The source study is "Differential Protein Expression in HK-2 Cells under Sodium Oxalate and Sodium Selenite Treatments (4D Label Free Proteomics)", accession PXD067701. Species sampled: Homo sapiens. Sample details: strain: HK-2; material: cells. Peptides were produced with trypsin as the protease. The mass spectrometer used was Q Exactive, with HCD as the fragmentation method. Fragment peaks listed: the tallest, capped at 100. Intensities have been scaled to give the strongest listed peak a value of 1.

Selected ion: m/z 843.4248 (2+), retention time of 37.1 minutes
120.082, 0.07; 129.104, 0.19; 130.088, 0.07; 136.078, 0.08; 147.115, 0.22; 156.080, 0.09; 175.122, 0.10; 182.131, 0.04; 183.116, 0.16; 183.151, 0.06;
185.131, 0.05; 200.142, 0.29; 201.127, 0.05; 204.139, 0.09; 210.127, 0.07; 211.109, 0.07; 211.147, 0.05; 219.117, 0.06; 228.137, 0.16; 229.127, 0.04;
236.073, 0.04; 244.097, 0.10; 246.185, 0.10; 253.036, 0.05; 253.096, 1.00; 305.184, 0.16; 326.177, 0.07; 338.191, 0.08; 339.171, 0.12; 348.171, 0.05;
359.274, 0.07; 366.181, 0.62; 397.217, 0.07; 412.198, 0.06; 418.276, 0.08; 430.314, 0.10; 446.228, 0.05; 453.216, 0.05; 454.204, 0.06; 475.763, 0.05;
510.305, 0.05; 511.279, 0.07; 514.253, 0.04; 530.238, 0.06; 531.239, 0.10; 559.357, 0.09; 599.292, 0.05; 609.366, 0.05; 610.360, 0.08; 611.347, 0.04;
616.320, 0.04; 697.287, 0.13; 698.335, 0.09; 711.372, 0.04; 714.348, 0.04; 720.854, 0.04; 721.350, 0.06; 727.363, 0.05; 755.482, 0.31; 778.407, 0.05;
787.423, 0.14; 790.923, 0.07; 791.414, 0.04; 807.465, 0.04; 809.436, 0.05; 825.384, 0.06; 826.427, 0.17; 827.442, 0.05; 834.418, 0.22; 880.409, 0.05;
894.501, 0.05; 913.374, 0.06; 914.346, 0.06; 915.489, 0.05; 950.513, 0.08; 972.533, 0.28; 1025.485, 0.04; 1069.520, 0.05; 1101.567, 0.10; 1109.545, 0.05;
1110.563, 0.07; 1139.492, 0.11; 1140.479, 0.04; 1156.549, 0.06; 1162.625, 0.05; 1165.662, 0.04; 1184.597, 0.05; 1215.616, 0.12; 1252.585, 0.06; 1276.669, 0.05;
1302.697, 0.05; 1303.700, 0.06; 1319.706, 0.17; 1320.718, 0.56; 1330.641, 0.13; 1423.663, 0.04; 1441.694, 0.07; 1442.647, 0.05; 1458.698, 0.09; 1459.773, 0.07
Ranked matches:
1. QVQDNEGC[Carbamidomethyl]PVEALVK (high)
PTMs: carbamidomethylation on C8; Chemical formula: C70H116N20O26S; Theoretical neutral mass: 1684.8090 Da; Explained intensity: 35%; Source protein: Filamin-A (FLNA, P21333); Protein positions: 710-724; Precursor neutral mass: 1684.835 Da; Termini: one end was not made by the enzyme; Residues the ladder does not order: Q1-V2, P9-V10
Peak identities: 129.104 y1-H2O, 130.088 y1-NH3, 147.115 y1, 200.142 a2, 210.127 b2-H2O, 211.109 b2-NH3, 228.137 b2, 246.185 y2, 338.191 b3-H2O, 339.171 b3-NH3, 359.274 y3, 430.314 y4, 453.216 b4-H2O, 454.204 b4-NH3, 559.357 y5, 599.292 y11-H2O²⁺, 609.366 int(PVEALV), 697.287 b6-NH3, 720.854 y13-H2O²⁺, 721.350 y13-NH3²⁺, 755.482 y7, 834.418 p-H2O²⁺, 913.374 b8-H2O, 914.346 b8-NH3, 915.489 y8, 972.533 y9, 1101.567 y10, 1215.616 y11, 1330.641 y12, 1441.694 y13-NH3, 1458.698 y13